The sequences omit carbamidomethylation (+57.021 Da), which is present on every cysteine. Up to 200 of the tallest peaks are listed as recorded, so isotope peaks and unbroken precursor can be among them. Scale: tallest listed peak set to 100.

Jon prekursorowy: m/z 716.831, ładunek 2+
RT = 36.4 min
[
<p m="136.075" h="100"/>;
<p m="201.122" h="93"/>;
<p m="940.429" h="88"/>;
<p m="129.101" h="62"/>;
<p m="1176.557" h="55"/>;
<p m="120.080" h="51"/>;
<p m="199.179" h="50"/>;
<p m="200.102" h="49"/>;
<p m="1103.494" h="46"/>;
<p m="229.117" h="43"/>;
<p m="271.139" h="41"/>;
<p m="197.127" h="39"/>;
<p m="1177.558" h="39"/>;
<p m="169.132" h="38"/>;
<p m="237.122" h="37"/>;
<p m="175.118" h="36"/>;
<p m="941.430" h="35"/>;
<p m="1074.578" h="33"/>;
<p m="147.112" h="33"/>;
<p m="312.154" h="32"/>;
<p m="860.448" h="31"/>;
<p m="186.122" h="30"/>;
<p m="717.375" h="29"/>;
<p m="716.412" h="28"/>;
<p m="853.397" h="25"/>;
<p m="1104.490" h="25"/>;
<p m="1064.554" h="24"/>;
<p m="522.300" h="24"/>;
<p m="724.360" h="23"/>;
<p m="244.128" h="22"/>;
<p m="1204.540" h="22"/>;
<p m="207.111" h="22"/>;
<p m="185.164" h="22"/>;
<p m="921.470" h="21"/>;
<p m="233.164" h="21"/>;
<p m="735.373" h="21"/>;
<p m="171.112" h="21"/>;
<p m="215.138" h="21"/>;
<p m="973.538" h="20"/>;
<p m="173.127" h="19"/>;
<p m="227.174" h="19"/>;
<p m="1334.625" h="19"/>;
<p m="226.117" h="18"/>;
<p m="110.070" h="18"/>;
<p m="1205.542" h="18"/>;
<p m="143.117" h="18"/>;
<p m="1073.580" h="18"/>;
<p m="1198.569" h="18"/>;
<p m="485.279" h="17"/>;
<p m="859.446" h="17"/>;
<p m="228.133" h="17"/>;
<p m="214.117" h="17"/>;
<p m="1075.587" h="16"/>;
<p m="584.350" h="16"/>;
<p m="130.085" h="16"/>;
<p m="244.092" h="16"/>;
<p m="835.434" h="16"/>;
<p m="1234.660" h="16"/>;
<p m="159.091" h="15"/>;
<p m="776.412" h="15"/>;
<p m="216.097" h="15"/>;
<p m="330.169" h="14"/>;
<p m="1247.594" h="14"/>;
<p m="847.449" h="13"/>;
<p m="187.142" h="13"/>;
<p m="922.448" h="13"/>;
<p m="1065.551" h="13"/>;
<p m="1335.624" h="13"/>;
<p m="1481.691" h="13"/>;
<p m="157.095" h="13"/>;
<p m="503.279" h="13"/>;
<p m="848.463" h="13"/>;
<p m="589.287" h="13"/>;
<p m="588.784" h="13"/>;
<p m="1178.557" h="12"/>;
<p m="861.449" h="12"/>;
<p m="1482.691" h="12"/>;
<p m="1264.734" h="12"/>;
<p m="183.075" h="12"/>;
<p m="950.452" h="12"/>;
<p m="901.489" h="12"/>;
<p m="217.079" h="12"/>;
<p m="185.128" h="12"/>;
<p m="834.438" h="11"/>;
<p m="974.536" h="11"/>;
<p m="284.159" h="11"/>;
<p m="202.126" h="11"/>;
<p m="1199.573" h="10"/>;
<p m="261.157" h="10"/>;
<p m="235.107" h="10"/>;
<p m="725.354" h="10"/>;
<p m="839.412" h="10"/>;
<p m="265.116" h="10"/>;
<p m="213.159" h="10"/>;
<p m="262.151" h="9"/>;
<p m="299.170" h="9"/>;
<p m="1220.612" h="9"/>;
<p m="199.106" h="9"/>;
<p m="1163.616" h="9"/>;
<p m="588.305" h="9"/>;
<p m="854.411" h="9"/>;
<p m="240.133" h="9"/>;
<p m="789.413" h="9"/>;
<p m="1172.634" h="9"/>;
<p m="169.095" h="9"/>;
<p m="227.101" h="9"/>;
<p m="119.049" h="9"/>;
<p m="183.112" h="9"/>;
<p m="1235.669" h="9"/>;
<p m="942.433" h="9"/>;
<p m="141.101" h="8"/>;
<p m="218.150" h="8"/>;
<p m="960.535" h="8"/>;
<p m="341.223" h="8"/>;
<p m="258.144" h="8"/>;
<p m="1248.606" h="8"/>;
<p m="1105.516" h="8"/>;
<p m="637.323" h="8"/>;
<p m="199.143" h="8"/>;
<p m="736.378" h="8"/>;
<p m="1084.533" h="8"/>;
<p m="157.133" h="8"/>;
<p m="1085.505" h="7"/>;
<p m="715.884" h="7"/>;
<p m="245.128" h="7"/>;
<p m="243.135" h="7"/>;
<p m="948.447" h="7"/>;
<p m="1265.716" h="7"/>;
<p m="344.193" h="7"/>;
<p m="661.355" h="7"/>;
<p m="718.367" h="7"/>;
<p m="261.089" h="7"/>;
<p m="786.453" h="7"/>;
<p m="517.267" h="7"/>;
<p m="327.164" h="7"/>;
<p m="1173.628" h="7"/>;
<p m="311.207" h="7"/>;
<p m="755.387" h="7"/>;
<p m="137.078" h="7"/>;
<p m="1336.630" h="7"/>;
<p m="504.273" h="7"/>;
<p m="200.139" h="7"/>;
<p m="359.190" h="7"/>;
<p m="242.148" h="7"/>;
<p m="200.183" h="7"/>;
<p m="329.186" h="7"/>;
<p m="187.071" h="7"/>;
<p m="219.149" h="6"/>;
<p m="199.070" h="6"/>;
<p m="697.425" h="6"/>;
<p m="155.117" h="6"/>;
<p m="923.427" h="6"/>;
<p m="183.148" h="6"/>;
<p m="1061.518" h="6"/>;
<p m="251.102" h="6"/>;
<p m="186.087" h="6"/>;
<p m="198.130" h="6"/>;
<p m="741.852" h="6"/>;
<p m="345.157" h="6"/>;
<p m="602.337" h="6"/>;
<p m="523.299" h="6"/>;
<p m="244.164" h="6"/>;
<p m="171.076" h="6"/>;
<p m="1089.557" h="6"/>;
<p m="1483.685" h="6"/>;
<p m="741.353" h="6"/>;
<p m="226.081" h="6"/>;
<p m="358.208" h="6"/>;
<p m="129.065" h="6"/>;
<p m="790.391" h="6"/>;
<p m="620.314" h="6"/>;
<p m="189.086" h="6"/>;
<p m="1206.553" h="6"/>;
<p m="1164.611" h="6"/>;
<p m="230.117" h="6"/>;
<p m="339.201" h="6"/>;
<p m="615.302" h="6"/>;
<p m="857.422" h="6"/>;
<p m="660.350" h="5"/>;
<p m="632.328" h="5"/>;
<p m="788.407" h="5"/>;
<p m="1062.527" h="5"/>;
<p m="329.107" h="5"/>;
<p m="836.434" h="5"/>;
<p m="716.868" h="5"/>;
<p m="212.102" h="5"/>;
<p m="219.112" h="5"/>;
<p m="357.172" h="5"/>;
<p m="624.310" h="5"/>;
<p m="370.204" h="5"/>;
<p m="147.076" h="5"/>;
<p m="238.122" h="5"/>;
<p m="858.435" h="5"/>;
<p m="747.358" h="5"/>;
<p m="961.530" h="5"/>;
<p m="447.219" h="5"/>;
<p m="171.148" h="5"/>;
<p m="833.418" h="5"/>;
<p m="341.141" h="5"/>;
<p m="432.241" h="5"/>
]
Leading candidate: DLTYSESDFLSR
Certainty: near certain
PTMs: none | Chemical formula: C62H93N15O24 | Theoretical neutral mass: 1431.6518 Da | Bonds covered: 9 of 11 | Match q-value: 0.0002 | Order taken from the database: D1-L2, F9-L10
What each peak is:
imm. Y	136.075
a2	201.122
y8	940.429
imm. F	120.080
y9	1103.494
b2	229.117
y1	175.118
y8+i	941.430
b3-H2O	312.154
y7	853.397
y9+i	1104.490
y4	522.300
y6	724.360
y10	1204.540
y10+i	1205.542
a2+i	202.126
y2	262.151
y8+2i	942.433
y5	637.323
imm. Y+i	137.078
y4+i	523.299
y3-NH3	358.208
y10+2i	1206.553

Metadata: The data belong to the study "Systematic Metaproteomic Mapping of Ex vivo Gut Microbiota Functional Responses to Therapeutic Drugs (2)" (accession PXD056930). The protease here was trypsin. Acquisition details: instrument Orbitrap Exploris 480, fragmentation HCD.